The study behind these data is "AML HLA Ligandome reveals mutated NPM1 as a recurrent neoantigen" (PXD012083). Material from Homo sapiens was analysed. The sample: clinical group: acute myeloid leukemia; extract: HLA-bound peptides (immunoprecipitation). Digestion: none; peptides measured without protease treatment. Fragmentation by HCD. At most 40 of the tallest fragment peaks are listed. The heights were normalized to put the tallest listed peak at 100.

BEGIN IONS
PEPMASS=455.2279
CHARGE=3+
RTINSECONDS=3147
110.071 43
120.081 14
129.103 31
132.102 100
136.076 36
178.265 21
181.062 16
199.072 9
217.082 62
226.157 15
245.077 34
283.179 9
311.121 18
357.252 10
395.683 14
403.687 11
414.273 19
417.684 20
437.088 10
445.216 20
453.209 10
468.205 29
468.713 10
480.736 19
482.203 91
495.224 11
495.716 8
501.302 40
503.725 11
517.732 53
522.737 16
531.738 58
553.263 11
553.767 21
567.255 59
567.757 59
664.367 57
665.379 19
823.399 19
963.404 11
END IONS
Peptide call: [+42.0106]-MHKEEHEVAVL
Assignment confidence: high
Modified residues: acetylation on the N-terminus; Calculated monoisotopic mass: 1362.6602 Da; Backbone bonds with an ion: 6 of 10; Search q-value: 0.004; Protein: Interferon-induced transmembrane protein 1 (IFITM1, P13164); Residues: 1-11; Taxon: Homo sapiens; Order not shown by the fragments: M1-H2, K3-H6
What each peak is: 132.102 y1, 482.203 b7++, 567.255 b9++, 567.757 b9++ M+1, 531.738 b8++, 110.071 imm(H), 417.684 b6++, 311.121 b2, 522.737 b8-H2O++, 963.404 b7